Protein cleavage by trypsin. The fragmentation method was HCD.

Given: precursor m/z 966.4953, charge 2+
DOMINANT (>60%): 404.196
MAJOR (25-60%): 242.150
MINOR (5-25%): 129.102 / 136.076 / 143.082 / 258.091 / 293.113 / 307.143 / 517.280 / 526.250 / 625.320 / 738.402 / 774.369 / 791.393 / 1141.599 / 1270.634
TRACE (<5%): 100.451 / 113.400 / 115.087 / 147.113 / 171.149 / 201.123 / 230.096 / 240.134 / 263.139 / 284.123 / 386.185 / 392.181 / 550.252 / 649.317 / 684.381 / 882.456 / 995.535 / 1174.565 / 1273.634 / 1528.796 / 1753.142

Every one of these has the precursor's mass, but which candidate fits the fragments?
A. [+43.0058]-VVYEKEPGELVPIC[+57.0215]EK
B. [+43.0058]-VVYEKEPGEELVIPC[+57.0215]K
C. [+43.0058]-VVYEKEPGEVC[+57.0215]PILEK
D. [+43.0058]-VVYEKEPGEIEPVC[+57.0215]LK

[+43.0058]-VVYEKEPGEELVIPC[+57.0215]K, option B. Ion types: b and y; matched: 6 for A, 10 for B, 6 for C and 6 for D.

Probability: 90%
Peak annotations: 115.087 (a1), 129.102 (y1-H2O), 136.076 (Imm-Y), 143.082 (b1), 147.113 (y1), 230.096 (internal PC[+57.0215]-CO), 242.150 (b2), 258.091 (internal PC[+57.0215]), 263.139 (internal VY), 284.123 (internal EPG), 293.113 (internal YE), 307.143 (y2), 386.185 (y3-H2O), 392.181 (internal VYE), 404.196 (y3), 517.280 (y4), 526.250 (internal PGEEL), 550.252 (internal YEKE), 625.320 (internal PGEELV), 774.369 (b6-NH3), 791.393 (b6), 1141.599 (y10), 1270.634 (y11), 1528.796 (b13)